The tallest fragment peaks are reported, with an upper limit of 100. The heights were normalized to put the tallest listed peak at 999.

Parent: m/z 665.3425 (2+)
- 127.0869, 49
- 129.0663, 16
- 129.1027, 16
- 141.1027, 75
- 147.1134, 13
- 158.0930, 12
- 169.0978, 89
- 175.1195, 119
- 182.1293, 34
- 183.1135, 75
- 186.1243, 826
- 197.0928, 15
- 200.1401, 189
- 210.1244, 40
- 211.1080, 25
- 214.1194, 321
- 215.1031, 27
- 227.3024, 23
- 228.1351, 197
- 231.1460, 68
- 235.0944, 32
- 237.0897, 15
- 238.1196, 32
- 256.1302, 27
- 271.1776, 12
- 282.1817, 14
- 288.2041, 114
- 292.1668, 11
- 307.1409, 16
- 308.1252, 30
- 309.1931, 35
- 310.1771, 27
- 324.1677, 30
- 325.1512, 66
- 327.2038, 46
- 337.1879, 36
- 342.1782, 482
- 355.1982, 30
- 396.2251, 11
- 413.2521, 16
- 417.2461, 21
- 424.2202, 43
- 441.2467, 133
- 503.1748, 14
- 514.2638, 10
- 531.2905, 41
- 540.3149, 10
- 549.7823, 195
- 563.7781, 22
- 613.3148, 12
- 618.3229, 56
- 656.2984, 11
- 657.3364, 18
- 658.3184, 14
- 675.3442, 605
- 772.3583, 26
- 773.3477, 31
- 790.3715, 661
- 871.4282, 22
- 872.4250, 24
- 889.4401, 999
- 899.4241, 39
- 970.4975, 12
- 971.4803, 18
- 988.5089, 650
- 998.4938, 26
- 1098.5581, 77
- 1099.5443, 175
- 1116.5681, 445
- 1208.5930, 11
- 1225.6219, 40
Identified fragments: y1 (175.1195) | y2 (288.2041) | y3 (417.2461) | y4 (531.2905) | y5 (618.3229) | y6 (675.3442) | y7 (790.3715) | y8 (889.4401) | y9 (988.5089) | y10 (1116.5681) | b2 (214.1194) | b3 (342.1782) | b4 (441.2467) | b5 (540.3149) | y1-NH3 (158.0930) | y2-NH3 (271.1776) | y4-NH3 (514.2638) | y6-H2O (657.3364) | y6-NH3 (658.3184) | y7-H2O (772.3583) | y7-NH3 (773.3477) | y8-H2O (871.4282) | y9-H2O (970.4975) | y9-NH3 (971.4803) | y10-H2O (1098.5581) | y10-NH3 (1099.5443) | y10-H2O(2+) (549.7823) | b2-NH3 (197.0928) | b3-H2O (324.1677) | b3-NH3 (325.1512) | b4-NH3 (424.2202) | a2 (186.1243) | a4 (413.2521) | internal VQ-CO (200.1401) | internal VD (215.1031) | internal VQ (228.1351) | internal VQV (327.2038) | y8-H2O 13C (872.4250)
Top hit: NVQVVDGSNELR
Chance of being right: 99%
Modifications: none | Calculated monoisotopic mass: 1328.6684 Da | Error: +1.5 ppm | Bonds covered: 10 of 11 | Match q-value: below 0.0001 | Neutral mass: 1328.670 Da | Residues the ladder does not order: N1-V2

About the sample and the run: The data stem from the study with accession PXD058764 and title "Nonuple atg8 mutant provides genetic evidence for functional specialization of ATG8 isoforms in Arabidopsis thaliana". Sample origin: Arabidopsis thaliana. Recorded for this sample: strain: Col-0; material: seedlings, 7-day-old; extract: streptavidin pull-down of biotinylated proteins, on-bead trypsin digest. Digestion protease: trypsin. Fragment spectra were generated by HCD and measured on Orbitrap Exploris 480.